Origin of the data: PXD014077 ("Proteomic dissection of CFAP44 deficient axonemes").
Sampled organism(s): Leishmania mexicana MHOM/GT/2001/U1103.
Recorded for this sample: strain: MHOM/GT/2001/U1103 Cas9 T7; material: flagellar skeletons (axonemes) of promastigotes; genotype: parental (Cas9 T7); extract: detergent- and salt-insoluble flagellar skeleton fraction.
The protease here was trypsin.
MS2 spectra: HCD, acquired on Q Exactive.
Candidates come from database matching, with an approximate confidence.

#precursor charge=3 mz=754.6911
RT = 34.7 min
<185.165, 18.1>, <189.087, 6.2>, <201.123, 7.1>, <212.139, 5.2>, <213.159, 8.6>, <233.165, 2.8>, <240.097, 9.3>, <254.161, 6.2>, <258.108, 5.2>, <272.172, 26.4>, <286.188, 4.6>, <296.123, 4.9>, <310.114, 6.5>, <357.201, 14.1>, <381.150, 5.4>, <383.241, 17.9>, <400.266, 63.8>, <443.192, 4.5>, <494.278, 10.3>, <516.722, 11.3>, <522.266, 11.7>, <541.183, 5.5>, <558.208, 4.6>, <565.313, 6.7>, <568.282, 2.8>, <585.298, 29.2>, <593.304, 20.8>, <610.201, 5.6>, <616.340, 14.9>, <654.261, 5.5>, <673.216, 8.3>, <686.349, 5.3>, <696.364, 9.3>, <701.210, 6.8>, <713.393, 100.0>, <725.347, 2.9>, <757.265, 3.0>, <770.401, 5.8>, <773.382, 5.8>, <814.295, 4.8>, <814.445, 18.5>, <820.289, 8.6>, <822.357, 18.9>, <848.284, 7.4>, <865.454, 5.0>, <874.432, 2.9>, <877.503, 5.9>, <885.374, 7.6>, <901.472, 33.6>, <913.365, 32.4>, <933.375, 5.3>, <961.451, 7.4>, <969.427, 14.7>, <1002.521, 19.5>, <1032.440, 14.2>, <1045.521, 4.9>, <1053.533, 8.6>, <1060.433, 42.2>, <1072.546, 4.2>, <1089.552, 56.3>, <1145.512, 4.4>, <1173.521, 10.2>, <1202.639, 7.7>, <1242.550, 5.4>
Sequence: VLDGHAC[Carbamidomethyl]C[Carbamidomethyl]FISTSTPSEPRK
Confidence: confident
Elemental formula: C95H152N28O32S2
Calculated monoisotopic mass: 2261.0569 Da
Backbone bonds with an ion: 12 of 19
Taxon: Leishmania mexicana
Interpreted peaks: y6 713.393 | y3 400.266 | y10 1089.552 | b9 1060.433 | y8 901.472 | b8 913.365 | b6 593.304 | y9 1002.521 | y7 814.445 | a2 185.165 | y3-NH3 383.241 | y5 616.340 | a9 1032.440 | y6++ 357.201 | b5 522.266 | b10 1173.521 | y6-NH3 696.364 | b2 213.159 | y11 1202.639 | a8 885.374 | internal IS 201.123 | a6 565.313 | internal DGH 310.114 | internal ST 189.087 | internal PR 254.161 | b11-H2O 1242.550 | internal DGHA 381.150 | y2-NH3 286.188